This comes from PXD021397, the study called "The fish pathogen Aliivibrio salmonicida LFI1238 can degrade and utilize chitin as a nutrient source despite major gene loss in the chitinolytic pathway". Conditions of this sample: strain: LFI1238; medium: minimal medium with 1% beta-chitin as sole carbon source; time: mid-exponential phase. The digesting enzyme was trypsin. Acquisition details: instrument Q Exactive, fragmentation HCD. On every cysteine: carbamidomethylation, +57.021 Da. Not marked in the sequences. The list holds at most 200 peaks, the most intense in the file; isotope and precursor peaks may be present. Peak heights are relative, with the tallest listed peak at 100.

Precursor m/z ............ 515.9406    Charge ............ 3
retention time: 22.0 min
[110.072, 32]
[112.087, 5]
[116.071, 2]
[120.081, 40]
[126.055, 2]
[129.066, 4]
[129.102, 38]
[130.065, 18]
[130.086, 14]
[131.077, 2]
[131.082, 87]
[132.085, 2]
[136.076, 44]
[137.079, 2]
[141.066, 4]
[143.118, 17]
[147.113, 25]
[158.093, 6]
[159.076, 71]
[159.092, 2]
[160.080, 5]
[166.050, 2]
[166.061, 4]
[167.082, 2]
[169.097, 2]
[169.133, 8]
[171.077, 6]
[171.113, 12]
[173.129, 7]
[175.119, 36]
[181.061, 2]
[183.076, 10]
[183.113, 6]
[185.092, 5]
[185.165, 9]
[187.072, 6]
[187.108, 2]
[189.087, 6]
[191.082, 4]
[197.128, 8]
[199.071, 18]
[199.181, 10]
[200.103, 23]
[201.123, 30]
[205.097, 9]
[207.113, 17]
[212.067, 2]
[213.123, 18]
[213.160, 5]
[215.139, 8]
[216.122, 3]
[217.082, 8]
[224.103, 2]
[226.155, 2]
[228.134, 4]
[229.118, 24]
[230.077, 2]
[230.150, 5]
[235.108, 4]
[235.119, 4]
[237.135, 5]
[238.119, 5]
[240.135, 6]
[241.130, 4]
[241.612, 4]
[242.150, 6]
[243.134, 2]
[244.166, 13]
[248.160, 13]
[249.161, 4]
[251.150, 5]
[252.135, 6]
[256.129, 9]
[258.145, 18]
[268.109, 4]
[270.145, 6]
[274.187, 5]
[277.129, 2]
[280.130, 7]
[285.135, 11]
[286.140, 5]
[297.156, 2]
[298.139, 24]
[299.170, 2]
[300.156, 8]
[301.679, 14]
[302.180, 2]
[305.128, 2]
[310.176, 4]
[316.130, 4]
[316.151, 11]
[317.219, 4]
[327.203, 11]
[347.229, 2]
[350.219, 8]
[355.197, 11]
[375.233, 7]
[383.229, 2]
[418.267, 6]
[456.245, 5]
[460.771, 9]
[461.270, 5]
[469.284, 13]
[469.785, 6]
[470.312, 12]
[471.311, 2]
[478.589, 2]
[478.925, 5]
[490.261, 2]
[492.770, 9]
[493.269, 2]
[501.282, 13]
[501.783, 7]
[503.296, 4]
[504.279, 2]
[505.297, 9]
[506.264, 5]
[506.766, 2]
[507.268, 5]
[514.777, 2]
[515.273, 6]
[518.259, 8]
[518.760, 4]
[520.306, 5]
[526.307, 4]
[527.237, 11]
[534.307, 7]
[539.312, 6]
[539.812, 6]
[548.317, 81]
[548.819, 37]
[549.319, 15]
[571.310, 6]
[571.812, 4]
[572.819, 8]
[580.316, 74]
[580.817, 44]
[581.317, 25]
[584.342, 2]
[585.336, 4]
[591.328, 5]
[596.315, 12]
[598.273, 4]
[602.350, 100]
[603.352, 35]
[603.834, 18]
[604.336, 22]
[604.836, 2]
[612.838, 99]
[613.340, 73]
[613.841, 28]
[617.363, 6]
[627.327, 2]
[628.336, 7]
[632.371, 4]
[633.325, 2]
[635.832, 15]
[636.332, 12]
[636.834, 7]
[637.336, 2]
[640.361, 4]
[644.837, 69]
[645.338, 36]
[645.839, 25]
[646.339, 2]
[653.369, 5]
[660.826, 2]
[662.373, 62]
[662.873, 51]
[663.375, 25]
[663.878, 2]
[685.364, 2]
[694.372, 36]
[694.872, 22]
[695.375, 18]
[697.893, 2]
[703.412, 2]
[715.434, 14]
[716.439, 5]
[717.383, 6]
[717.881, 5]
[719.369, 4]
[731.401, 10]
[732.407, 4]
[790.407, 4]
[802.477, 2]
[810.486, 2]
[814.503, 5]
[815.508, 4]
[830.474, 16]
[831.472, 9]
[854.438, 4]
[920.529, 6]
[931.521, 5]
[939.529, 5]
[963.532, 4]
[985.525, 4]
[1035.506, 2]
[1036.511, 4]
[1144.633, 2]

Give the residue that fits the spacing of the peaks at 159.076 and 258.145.
With a residue mass of 99.068, valine (V) matches the gap of 99.069.

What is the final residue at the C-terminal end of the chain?
Arginine, i.e. R.

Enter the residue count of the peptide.
It contains 14 residues.

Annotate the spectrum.
* 112.087 = imm(R-NH3)
* 131.082 = a2
* 132.085 = a2 iso1
* 141.066 = b2-H2O
* 158.093 = y1-NH3
* 159.076 = b2
* 160.080 = b2 iso1
* 175.119 = y1
* 230.150 = a3
* 238.119 = internal GTP-H2O
* 240.135 = b3-H2O
* 256.129 = internal GTP
* 258.145 = b3
* 286.140 = internal VEG
* 300.156 = internal AVE
* 305.128 = y2-NH3
* 355.197 = internal GTPV
* 469.284 = y8-CH4SO(2+)
* 469.785 = y8-CH4SO(2+) iso1
* 470.312 = y4-CH4SO
* 471.311 = y4-CH4SO iso1
* 492.770 = y8-NH3(2+)
* 493.269 = y8-NH3(2+) iso1
* 501.282 = y8(2+)
* 501.783 = y8(2+) iso1
* 534.307 = y4
* 548.317 = y10-CH4SO(2+)
* 548.819 = y10-CH4SO(2+) iso1
* 549.319 = y10-CH4SO(2+) iso2
* 571.310 = y10-H2O(2+)
* 571.812 = y10-H2O(2+) iso1
* 580.316 = y10(2+)
* 580.817 = y10(2+) iso1
* 581.317 = y10(2+) iso2
* 585.336 = y5-CH4SO
* 612.838 = b12(2+)
* 613.340 = b12(2+) iso1
* 613.841 = b12(2+) iso2
* 635.832 = y11-H2O(2+)
* 636.332 = y11-H2O(2+) iso1
* 636.834 = y11-H2O(2+) iso2
* 637.336 = y11-H2O(2+) iso3
* 644.837 = y11(2+)
* 645.338 = y11(2+) iso1
* 645.839 = y11(2+) iso2
* 646.339 = y11(2+) iso3
* 662.373 = y12-CH4SO(2+)
* 662.873 = y12-CH4SO(2+) iso1
* 663.375 = y12-CH4SO(2+) iso2
* 663.878 = y12-CH4SO(2+) iso3
* 685.364 = y12-H2O(2+)
* 694.372 = y12(2+)
* 694.872 = y12(2+) iso1
* 695.375 = y12(2+) iso2

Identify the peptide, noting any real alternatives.
1. SAVEGTPVRDLVM[+15.9949]R 99%

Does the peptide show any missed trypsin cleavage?
1 skipped, after R9.

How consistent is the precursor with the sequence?
Error +1.2 ppm vs. calculated m/z 515.9400.

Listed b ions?
b2, b3 and b12.

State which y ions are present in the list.
y1, y4, y8, y10, y11 and y12.